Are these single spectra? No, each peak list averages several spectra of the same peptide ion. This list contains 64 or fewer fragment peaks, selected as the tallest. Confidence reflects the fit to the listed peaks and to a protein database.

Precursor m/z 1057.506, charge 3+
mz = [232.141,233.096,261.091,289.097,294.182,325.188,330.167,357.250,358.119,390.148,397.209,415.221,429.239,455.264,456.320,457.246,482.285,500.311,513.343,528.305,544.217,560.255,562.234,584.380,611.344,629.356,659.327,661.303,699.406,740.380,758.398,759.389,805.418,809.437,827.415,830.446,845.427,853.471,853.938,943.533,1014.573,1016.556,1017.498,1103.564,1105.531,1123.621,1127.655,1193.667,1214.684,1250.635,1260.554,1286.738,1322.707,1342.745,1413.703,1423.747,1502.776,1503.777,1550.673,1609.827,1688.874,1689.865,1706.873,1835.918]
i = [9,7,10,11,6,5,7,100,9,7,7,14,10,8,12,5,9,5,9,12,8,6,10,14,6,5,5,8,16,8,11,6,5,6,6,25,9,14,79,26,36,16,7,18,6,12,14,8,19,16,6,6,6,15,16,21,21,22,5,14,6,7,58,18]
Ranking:
* EMFATVGENAWVEPPVYFSYGSNIHIGR: 90%
Molecular formula: C146H208N36O42S
Calculated mass: 3169.4968 Da
Explained intensity: 37%
Bond coverage: 10 of 27
Protein match: Galactoside O-acetyltransferase (lacA, P07464)
Residues: 53-80
Organism: Escherichia coli
Ions assigned:
- 232.141: y2
- 233.096: a2
- 261.091: b2
- 294.182: int(PPV)
- 390.148: b3-H2O
- 457.246: int(PPVY)
- 482.285: y4
- 562.234: b5-H2O
- 661.303: b6-H2O
- 805.418: y14++
- 845.427: y15-NH3++
- 853.471: y8
- 853.938: y15++
- 1103.564: y10
- 1250.635: y11
- 1413.703: y12
- 1609.827: y14
- 1688.874: y15-H2O
- 1689.865: y15-NH3
- 1706.873: y15
- 1835.918: y16

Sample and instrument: The specimen is from Escherichia coli. Fragmented using HCD.